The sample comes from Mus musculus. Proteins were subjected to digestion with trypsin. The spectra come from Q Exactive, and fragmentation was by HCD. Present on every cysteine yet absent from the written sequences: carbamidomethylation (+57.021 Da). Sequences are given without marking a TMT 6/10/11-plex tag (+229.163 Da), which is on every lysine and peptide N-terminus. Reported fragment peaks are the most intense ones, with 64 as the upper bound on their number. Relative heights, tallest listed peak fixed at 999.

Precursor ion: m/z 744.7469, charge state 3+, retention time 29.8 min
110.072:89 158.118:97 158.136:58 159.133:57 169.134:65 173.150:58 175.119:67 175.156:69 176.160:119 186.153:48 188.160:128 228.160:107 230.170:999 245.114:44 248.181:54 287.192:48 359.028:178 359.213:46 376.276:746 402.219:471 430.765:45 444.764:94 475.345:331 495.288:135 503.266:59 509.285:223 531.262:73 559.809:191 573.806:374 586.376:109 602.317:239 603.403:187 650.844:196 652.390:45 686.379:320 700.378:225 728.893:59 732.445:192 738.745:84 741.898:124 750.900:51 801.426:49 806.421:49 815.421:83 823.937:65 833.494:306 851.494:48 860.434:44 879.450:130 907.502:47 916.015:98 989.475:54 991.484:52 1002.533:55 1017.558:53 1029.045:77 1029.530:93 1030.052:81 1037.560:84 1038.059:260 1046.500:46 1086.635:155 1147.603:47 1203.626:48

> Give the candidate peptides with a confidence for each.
{"GDEKEEGPVTEQVK": "near certain"}

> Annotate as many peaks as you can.
tag ion 230.17
b1 287.19
y1 376.28
b2 402.22
b4++ 444.76
y2 475.35
a3 503.27
b5++ 509.29
b3 531.26
b6++ 573.81
y3-NH3 586.38
b7++ 602.32
y3 603.40
b8++ 650.84
b9++ 700.38
y4 732.45
p-H2O+++ 738.75
b10-H2O++ 741.90
b10++ 750.90
b11-H2O++ 806.42
b11++ 815.42
y5 833.49
y11++ 851.49
b12++ 879.45
y12-NH3++ 907.50
y12++ 916.02
b5 1017.56
y8 1086.64
b7 1203.63

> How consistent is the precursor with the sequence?
m/z (calc) = 744.7491; error = -2.9 ppm.

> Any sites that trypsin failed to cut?
The count is 1, after K4.

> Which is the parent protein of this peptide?
Ataxin-2-like protein (Atxn2l, Q7TQH0), residues 645 to 658.

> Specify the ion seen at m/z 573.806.
m/z 573.806 is due to b6++, that is, the first 6 residues (GDEKEE), charge 2+.